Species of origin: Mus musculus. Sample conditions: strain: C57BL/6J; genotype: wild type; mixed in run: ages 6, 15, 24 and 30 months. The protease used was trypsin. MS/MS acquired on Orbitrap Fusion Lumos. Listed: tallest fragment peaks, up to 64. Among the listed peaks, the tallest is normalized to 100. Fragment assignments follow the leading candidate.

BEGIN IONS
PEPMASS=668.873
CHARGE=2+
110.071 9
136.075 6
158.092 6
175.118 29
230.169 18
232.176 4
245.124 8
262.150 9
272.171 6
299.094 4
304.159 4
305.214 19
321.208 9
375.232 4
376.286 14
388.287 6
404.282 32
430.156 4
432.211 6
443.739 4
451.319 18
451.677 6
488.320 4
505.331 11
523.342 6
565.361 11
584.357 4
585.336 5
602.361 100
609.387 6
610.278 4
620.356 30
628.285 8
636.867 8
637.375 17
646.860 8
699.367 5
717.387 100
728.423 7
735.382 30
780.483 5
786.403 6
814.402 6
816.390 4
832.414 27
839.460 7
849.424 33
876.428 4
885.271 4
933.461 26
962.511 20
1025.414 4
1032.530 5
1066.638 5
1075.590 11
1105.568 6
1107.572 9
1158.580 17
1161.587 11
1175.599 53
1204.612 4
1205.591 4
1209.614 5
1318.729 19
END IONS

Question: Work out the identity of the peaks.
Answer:
m/z 158.092: y1-NH3+
m/z 175.118: y1+
m/z 245.124: y2-NH3+
m/z 262.150: y2+
m/z 305.214: tag ion
m/z 375.232: y3+
m/z 376.286: a1+
m/z 404.282: b1+
m/z 488.320: y4+
m/z 505.331: b2+
m/z 585.336: y5-NH3+
m/z 602.361: y5+
m/z 620.356: b3+
m/z 717.387: y6+
m/z 735.382: b4+
m/z 814.402: y7-H2O+
m/z 832.414: y7+
m/z 849.424: b5+
m/z 933.461: y8+
m/z 962.511: b6+
m/z 1075.590: b7+

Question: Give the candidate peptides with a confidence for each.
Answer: [TMTpro]-VTN[Deamidated]DNLLSR [confident]

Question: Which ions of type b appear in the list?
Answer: b1, b2, b3, b4, b5, b6 and b7.